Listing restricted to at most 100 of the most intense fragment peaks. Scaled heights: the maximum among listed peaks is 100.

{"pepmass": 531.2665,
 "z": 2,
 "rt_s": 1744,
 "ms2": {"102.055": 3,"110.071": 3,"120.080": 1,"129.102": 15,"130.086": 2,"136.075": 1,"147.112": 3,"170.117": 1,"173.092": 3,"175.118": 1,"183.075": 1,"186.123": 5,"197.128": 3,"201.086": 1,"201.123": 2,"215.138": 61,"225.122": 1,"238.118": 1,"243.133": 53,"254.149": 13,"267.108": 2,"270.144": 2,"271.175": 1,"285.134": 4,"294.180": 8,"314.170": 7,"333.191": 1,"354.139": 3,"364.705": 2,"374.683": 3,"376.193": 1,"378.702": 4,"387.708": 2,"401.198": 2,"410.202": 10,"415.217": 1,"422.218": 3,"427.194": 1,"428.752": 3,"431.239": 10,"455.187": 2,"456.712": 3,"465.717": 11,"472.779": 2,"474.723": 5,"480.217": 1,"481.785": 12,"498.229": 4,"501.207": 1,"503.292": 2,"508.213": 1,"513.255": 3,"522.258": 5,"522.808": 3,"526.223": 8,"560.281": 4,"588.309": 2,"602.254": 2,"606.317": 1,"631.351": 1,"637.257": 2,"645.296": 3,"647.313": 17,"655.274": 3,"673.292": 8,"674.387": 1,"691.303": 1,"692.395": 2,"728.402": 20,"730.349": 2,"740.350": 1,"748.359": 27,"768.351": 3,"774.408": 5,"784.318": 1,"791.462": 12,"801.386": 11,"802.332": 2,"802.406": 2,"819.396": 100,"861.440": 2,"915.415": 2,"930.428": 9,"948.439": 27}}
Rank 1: LEATSEHFK
Estimated confidence: very high, 99%
Calculated monoisotopic mass: 1060.5189 Da
Neutral mass: 1060.518 Da
Peptide ends: one end was not made by the enzyme
Peak annotations:
819.396,y7
215.138,a2
243.133,b2
948.439,y8
748.359,y6
647.313,y5
129.102,y1-H2O
465.717,y8-H2O++
801.386,y7-H2O
431.239,y3
410.202,y7++
930.428,y8-H2O
294.180,y2
314.170,b3
474.723,y8++
522.258,parent-H2O++
560.281,y4
285.134,int. HF
110.071,immonium H
374.683,y6++
147.112,y1
102.055,immonium E
173.092,int. AT
354.139,int. SEH
768.351,b7
455.187,int. TSEH
401.198,y7-H2O++
267.108,int. EH
130.086,y1-NH3
915.415,b8
730.349,y6-H2O
183.075,int. EA-H2O
501.207,int. SEHF
225.122,b2-H2O
415.217,b4
740.350,a7
120.080,immonium F
201.086,int. EA

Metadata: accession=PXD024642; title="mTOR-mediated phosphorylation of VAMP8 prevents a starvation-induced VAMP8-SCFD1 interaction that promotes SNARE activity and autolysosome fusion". Sample origin: Homo sapiens. The study asks how mTORC1 regulates autophagosome-lysosome fusion through phosphorylation of the SNARE protein VAMP8. Tandem affinity purification of tagged VAMP8 from a stable human cell line followed by LC-MS/MS was used to identify VAMP8 interactors, leading to SCFD1. Only one run is deposited. ZZ-VAMP8-Flag tandem affinity purification (IgG beads, TEV cleavage, Flag beads) from HEK293T; in-gel or filter-aided trypsin digestion, C18 desalting; Easy-nLC 1000 C18 nanoLC, LTQ Orbitrap ETD, HCD MS/MS. Peptides were generated by digestion with trypsin. The mass spectrometer used was LTQ Orbitrap, with HCD as the fragmentation method.